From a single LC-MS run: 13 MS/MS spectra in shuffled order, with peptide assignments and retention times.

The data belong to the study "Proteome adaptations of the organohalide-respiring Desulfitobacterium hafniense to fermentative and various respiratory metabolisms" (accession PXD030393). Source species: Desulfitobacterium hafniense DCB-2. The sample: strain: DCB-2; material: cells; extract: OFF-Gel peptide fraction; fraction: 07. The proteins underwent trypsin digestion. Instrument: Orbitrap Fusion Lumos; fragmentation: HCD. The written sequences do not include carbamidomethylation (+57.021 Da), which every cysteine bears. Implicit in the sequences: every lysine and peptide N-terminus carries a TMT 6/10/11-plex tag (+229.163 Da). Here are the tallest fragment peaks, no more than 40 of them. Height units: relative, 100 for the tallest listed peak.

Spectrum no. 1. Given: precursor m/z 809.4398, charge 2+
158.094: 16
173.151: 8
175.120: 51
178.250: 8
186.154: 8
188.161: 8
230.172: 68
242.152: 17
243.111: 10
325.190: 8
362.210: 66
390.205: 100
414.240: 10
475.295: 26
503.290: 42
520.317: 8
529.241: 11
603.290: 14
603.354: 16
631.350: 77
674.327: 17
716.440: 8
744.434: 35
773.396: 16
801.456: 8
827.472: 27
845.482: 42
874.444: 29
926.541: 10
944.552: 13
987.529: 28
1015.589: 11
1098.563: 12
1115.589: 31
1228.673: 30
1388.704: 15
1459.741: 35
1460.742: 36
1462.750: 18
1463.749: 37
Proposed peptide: CIQLTVAGNQER
Reliability: secure, 99%
Matched peaks: 175.12 y1, 603.29 y5, 674.33 y6, 773.40 y7, 874.44 y8, 987.53 y9, 1115.59 y10, 1228.67 y11, 390.21 b1, 503.29 b2, 631.35 b3, 744.43 b4, 845.48 b5, 944.55 b6, 1015.59 b7, 158.09 y1-17, 529.24 y4-17, 1098.56 y10-17, 827.47 b5-18, 926.54 b6-18, 362.21 a1, 475.30 a2, 603.35 a3, 716.44 a4, 242.15 internal IQ, 243.11 internal NQ, 230.17 whole tag
Recorded at 74.3 min

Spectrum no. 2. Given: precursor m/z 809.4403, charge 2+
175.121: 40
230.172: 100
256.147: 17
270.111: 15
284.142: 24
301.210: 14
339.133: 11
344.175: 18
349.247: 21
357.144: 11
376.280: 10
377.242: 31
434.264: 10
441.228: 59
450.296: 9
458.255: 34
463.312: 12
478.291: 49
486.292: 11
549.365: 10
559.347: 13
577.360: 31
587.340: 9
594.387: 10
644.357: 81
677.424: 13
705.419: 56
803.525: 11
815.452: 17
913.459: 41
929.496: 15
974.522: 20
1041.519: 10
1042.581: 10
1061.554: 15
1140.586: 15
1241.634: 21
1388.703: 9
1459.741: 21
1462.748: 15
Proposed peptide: FTVQPGDSVPWR
Reliability: secure, 99%
Matched peaks: 175.12 y1, 458.26 y3, 644.36 y5, 913.46 y8, 1041.52 y9, 1140.59 y10, 1241.63 y11, 377.24 b1, 478.29 b2, 577.36 b3, 705.42 b4, 974.52 b7, 1061.55 b8, 344.18 y2-17, 441.23 y3-17, 559.35 b3-18, 349.25 a1, 450.30 a2, 549.37 a3, 677.42 a4, 256.15 internal PW-28, 270.11 internal PGD, 284.14 internal PW, 357.14 internal PGDS, 230.17 whole tag
Recorded at 93.2 min

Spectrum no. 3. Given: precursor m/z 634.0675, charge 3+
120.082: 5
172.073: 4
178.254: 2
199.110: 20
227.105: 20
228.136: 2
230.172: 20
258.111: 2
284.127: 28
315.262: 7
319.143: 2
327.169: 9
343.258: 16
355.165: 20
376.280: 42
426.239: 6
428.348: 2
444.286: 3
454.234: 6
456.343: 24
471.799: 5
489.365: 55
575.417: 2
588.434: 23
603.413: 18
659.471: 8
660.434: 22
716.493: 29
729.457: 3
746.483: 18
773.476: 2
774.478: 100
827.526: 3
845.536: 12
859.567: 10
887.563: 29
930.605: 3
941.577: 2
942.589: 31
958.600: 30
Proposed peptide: ILFGNLAPEGAVIK
Reliability: secure, 99%
Matched peaks: 376.28 y1, 489.37 y2, 588.43 y3, 659.47 y4, 716.49 y5, 845.54 y6, 942.59 y7, 471.80 y7^2, 343.26 b1, 456.34 b2, 603.41 b3, 660.43 b4, 774.48 b5, 887.56 b6, 958.60 b7, 827.53 y6-18, 941.58 b7-17, 315.26 a1, 428.35 a2, 575.42 a3, 746.48 a5, 859.57 a6, 930.61 a7, 172.07 internal GN, 199.11 internal PE-28, 227.11 internal PE, 228.14 internal NL, 258.11 internal EGA, 284.13 internal PEG, 319.14 internal FGN, 355.17 internal APEG, 454.23 internal PEGAV, 120.08 imm. F, 230.17 whole tag
Recorded at 115.0 min

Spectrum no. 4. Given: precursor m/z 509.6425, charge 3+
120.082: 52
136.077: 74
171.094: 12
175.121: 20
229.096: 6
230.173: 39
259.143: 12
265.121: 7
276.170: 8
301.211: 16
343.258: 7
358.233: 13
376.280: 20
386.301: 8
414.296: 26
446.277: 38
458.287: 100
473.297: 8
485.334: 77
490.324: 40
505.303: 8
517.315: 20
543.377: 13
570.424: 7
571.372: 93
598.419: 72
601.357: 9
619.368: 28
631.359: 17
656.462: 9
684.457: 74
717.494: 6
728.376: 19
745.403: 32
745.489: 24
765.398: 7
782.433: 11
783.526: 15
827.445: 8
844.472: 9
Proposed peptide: AIALFYENK
Reliability: secure, 99%
Matched peaks: 376.28 y1, 490.32 y2, 619.37 y3, 782.43 y4, 301.21 b1, 414.30 b2, 485.33 b3, 598.42 b4, 745.49 b5, 473.30 y2-17, 601.36 y3-18, 386.30 a2, 570.42 a4, 717.49 a5, 120.08 imm. F, 136.08 imm. Y, 230.17 whole tag
Recorded at 99.2 min

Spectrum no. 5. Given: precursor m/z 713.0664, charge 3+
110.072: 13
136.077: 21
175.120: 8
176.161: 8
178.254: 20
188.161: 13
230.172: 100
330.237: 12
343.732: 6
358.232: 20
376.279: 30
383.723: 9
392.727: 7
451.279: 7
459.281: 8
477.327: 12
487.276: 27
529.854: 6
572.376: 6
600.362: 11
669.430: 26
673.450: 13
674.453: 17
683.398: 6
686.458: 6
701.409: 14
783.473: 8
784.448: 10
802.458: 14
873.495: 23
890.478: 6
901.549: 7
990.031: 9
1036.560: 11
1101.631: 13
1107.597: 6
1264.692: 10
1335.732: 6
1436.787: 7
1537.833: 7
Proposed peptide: QELTTAYAETNPGRK
Reliability: secure, 99%
Matched peaks: 376.28 y1, 686.46 y4, 343.73 y4^2, 901.55 y6, 451.28 y6^2, 1101.63 y8, 1264.69 y9, 1335.73 y10, 1436.79 y11, 1537.83 y12, 890.48 y14^2, 358.23 b1, 487.28 b2, 600.36 b3, 701.41 b4, 802.46 b5, 873.50 b6, 1036.56 b7, 1107.60 b8, 572.38 y3-17, 669.43 y4-17, 783.47 y5-17, 683.40 b4-18, 784.45 b5-18, 330.24 a1, 459.28 a2, 136.08 imm. Y, 230.17 whole tag
Recorded at 67.0 min

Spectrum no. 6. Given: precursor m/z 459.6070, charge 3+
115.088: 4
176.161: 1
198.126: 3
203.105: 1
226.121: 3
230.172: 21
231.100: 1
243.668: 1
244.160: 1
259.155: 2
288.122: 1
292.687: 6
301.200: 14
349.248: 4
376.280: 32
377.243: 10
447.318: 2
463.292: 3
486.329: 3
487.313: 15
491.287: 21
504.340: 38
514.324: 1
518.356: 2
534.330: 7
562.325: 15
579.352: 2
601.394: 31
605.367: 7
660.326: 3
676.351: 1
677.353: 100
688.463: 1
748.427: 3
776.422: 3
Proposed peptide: FNADVPQK
Reliability: secure, 99%
Matched peaks: 376.28 y1, 504.34 y2, 601.39 y3, 301.20 y3^2, 377.24 b1, 491.29 b2, 562.33 b3, 677.35 b4, 776.42 b5, 486.33 y2-18, 487.31 y2-17, 244.16 y2-17^2, 292.69 y3-17^2, 660.33 b4-17, 349.25 a1, 463.29 a2, 534.33 a3, 748.43 a5, 198.13 internal PQ-28, 226.12 internal PQ, 230.17 whole tag
Recorded at 73.8 min

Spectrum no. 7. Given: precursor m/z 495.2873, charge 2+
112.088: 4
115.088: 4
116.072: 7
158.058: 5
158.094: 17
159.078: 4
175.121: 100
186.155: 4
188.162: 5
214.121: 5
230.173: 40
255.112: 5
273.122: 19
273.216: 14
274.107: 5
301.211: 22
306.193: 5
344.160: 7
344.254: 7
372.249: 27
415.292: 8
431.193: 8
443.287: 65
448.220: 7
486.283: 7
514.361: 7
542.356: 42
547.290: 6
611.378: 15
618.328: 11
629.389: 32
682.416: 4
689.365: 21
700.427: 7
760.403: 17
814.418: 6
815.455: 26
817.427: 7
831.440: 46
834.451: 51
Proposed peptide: AAAVSADR
Reliability: secure, 99%
Matched peaks: 175.12 y1, 448.22 y4, 547.29 y5, 618.33 y6, 689.37 y7, 301.21 b1, 372.25 b2, 443.29 b3, 542.36 b4, 629.39 b5, 700.43 b6, 815.46 b7, 158.09 y1-17, 273.12 y2-17, 344.16 y3-17, 431.19 y4-17, 611.38 b5-18, 682.42 b6-18, 273.22 a1, 344.25 a2, 415.29 a3, 514.36 a4, 486.28 precursor-18^2, 159.08 internal SA, 274.11 internal SAD, 112.09 imm. R-17, 230.17 whole tag
Recorded at 44.9 min

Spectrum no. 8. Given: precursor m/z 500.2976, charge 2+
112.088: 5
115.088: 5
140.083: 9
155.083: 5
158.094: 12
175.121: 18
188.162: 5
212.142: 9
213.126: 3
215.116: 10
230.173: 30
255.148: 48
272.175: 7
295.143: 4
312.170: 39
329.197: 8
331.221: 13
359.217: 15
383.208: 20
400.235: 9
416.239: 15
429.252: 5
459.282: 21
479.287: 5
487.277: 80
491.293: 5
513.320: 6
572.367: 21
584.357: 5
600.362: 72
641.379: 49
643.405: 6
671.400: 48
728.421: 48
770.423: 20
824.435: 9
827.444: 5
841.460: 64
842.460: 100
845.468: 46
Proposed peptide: EGAIAGPR
Reliability: secure, 99%
Matched peaks: 175.12 y1, 272.18 y2, 329.20 y3, 400.24 y4, 513.32 y5, 584.36 y6, 641.38 y7, 359.22 b1, 416.24 b2, 487.28 b3, 600.36 b4, 671.40 b5, 728.42 b6, 158.09 y1-17, 255.15 y2-17, 312.17 y3-17, 383.21 y4-17, 331.22 a1, 459.28 a3, 572.37 a4, 643.41 a5, 491.29 precursor-18^2, 155.08 internal GP, 112.09 imm. R-17, 230.17 whole tag
Recorded at 52.2 min

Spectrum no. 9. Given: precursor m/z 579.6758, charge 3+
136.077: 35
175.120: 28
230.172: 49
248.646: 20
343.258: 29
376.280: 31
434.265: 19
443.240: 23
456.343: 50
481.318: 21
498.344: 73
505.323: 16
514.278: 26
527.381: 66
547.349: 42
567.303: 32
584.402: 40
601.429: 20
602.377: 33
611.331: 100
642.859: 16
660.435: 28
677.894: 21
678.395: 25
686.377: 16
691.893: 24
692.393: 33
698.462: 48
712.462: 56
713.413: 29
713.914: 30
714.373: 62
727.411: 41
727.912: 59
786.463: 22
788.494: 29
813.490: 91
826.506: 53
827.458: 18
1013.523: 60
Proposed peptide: GFLLQYPSPEK
Reliability: secure, 99%
Matched peaks: 376.28 y1, 505.32 y2, 602.38 y3, 786.46 y5, 434.27 b2, 547.35 b3, 660.44 b4, 788.49 b5, 136.08 imm. Y, 230.17 whole tag
Recorded at 98.6 min

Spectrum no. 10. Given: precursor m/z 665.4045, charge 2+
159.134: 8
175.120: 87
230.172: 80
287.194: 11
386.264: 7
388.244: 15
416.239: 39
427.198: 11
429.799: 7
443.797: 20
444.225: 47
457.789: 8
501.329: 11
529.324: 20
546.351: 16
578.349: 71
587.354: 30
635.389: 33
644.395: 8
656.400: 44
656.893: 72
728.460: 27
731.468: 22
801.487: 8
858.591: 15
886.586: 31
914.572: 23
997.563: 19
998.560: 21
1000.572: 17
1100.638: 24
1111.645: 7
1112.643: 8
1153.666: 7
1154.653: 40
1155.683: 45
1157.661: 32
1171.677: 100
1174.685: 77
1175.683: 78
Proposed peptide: GELKPGDR
Reliability: secure, 98%
Matched peaks: 175.12 y1, 444.23 y4, 801.49 y5, 914.57 y6, 457.79 y6^2, 287.19 b1, 416.24 b2, 529.32 b3, 886.59 b4, 443.80 b4^2, 1155.68 b7, 578.35 b7^2, 427.20 y4-17, 388.24 a2, 501.33 a3, 858.59 a4, 656.40 precursor-18^2, 656.89 precursor-17^2, 230.17 whole tag
Recorded at 52.3 min

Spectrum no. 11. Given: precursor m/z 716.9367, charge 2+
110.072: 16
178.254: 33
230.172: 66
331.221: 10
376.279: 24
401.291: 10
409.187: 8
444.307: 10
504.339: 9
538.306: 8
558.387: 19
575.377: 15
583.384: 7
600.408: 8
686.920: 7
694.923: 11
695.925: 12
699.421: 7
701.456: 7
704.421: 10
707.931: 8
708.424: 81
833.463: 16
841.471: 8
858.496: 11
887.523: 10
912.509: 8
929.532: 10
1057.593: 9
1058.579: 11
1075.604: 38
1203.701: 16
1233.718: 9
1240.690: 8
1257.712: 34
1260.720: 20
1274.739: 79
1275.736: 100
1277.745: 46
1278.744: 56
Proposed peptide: TLREEAQK
Reliability: secure, 99%
Matched peaks: 376.28 y1, 504.34 y2, 575.38 y3, 704.42 y4, 833.46 y5, 331.22 b1, 444.31 b2, 600.41 b3, 858.50 b5, 929.53 b6, 1057.59 b7, 583.38 b3-17, 841.47 b5-17, 912.51 b6-17, 707.93 precursor-18^2, 708.42 precursor-17^2, 230.17 whole tag
Recorded at 51.9 min

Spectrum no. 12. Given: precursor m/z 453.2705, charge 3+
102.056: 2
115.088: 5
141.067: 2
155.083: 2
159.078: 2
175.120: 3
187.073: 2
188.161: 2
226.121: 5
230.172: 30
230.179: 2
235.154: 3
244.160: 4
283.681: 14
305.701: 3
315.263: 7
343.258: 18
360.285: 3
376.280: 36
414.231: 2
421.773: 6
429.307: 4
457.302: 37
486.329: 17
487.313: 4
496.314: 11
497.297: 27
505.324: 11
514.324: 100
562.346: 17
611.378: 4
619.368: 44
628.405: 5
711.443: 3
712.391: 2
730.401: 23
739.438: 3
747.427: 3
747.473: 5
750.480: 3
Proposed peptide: LNGPQGGEK
Reliability: secure, 99%
Matched peaks: 376.28 y1, 505.32 y2, 562.35 y3, 619.37 y4, 747.43 y5, 343.26 b1, 457.30 b2, 514.32 b3, 611.38 b4, 739.44 b5, 487.31 y2-18, 244.16 y2-18^2, 730.40 y5-17, 414.23 y6-17^2, 496.31 b3-18, 497.30 b3-17, 315.26 a1, 429.31 a2, 486.33 a3, 711.44 a5, 155.08 internal GP, 159.08 internal GE-28, 187.07 internal GE, 226.12 internal PQ, 102.06 imm. E, 230.17 whole tag
Recorded at 58.5 min

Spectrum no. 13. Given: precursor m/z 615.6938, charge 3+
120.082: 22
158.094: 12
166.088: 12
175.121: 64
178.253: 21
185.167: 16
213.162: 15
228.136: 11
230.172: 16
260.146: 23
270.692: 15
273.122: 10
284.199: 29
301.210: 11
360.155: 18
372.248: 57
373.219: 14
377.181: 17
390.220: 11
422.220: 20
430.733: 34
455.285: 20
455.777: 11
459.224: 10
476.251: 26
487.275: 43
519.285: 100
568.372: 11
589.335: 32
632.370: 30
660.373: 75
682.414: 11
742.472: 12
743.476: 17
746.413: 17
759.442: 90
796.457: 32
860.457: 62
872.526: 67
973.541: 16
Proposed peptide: AAM[+15.9949]INNLLVAIVSDR
Reliability: secure, 99%
Matched peaks: 175.12 y1, 377.18 y3, 476.25 y4, 589.34 y5, 660.37 y6, 759.44 y7, 872.53 y8, 301.21 b1, 372.25 b2, 519.29 b3, 632.37 b4, 746.41 b5, 860.46 b6, 973.54 b7, 158.09 y1-17, 273.12 y2-17, 360.16 y3-17, 459.22 y4-17, 455.29 b3-64, 568.37 b4-64, 682.41 b5-64, 796.46 b6-64, 185.17 internal LV-28, 213.16 internal LV, 228.14 internal IN, 284.20 internal LVA, 230.17 whole tag
Recorded at 120.8 min